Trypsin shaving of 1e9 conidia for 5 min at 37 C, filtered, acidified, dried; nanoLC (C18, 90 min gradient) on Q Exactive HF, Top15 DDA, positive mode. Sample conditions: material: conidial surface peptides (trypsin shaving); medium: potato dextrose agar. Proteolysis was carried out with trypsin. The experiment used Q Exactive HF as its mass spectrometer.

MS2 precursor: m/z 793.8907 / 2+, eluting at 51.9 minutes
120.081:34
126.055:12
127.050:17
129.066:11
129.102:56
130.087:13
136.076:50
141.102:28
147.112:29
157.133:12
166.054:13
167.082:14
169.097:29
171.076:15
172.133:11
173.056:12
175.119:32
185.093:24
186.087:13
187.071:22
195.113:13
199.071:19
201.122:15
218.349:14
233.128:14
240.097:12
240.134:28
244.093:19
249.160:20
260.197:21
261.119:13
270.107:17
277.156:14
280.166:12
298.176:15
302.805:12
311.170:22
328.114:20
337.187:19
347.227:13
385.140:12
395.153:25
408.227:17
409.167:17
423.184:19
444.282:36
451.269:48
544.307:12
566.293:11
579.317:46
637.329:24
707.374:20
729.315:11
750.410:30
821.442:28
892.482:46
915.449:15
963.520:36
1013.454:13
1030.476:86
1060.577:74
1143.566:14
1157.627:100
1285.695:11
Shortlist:
1) GDEGAPPAAALADIYR [firm]
Mods: none; Calculated mass: 1585.7736 Da; Precursor mass error: -4.3 ppm; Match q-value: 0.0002; Source protein: SnoaL-like domain-containing protein (AFUA_4G09280, Q4WPH5); Precursor neutral mass: 1585.767 Da; Specificity: one end was not made by the enzyme
Assignments: 175.119 y1, 451.269 y3, 566.293 y4, 637.329 y5, 750.410 y6, 821.442 y7, 892.482 y8, 963.520 y9, 1060.577 y10, 1157.627 y11, 579.317 y11 2+, 1285.695 y13, 173.056 b2, 240.134 int(PAA), 311.170 int(PAAA), 337.187 int(APPA), 408.227 int(PPAAA), 136.076 Y immonium